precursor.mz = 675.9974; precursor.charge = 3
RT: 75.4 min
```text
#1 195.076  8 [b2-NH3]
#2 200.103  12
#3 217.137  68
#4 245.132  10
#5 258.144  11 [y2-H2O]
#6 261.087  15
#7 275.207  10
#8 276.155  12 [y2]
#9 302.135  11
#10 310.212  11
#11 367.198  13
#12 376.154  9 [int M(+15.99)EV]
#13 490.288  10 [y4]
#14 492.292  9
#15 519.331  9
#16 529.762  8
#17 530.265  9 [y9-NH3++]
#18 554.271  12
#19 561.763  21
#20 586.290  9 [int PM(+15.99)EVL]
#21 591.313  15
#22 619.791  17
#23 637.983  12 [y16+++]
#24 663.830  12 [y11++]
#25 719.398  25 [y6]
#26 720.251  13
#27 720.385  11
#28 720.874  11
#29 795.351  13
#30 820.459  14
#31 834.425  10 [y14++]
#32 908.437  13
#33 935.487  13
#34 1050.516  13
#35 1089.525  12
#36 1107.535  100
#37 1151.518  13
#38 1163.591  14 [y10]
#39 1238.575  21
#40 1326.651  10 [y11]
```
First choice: NPM(+15.99)EVLYSNDKTQTLEK (confidence 0.90)
Modified residues: oxidation on M3; Formula: C86H140N22O32S; Calculated monoisotopic mass: 2024.9725 Da; Bond coverage: 7 of 16; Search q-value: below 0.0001; From protein: arsenite-transporting ATPase (CT1939, Q8KB52); Residues: 302-318; Organism: Chlorobaculum tepidum

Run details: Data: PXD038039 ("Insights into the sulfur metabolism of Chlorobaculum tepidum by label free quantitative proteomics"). Source organism: Chlorobaculum tepidum TLS. Recorded for this sample: material: whole cell lysate; time: 40 hours post incubation. The proteins had been digested by trypsin. Acquired with HCD fragmentation.